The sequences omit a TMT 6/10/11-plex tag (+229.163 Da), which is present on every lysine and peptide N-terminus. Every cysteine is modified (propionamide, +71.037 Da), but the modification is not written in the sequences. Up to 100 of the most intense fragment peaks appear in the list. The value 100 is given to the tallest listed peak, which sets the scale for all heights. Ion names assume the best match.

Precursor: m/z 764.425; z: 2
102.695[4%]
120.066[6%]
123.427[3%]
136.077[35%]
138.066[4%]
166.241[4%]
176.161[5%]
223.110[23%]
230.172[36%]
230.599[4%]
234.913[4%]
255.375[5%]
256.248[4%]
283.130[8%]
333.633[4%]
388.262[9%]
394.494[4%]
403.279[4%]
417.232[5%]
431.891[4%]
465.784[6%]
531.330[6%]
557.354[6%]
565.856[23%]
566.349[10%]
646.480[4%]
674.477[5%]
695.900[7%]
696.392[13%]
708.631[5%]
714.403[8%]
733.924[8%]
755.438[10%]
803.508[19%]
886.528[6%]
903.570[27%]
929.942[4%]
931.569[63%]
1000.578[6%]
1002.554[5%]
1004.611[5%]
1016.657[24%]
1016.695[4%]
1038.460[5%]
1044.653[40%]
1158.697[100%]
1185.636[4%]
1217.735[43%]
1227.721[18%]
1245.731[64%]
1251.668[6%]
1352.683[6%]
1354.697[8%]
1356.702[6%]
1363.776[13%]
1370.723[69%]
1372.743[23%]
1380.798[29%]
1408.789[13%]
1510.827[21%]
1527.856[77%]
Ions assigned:
y1+ +T: 120.066
y2+ +Y: 283.130
b3+ +SKE: 803.508
b4+ +Q: 931.569
b5+ +L: 1044.653
b6+ +N: 1158.697
b7+ +S: 1245.731
b8+ +Y: 1408.789
b7-H2O+: 1227.721
b8-H2O++: 695.900
b8-NH3++: 696.392
a4+: 903.570
a5+: 1016.657
a7+: 1217.735
a8+: 1380.798
parent+: 1527.856
Imm-Y: 136.077
tag ion: 230.172
Proposed peptides:
1) SKEQLNSYT, probability 99%
PTMs: only the fixed ones
Chemical formula: C61[13C]8H112N14[15N]2O22
Theoretical neutral mass: 1526.8346 Da
Intensity explained: 63%
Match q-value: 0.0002
Precursor neutral mass: 1526.835 Da
Order taken from the database: S1-E3

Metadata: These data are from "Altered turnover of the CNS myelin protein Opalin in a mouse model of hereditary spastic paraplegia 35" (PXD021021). Source species: Mus musculus. The digest was prepared with trypsin. Analysis was carried out on LTQ Orbitrap Velos. Fragment m/z values are singly charged equivalents where a charge could be assigned, and as recorded otherwise.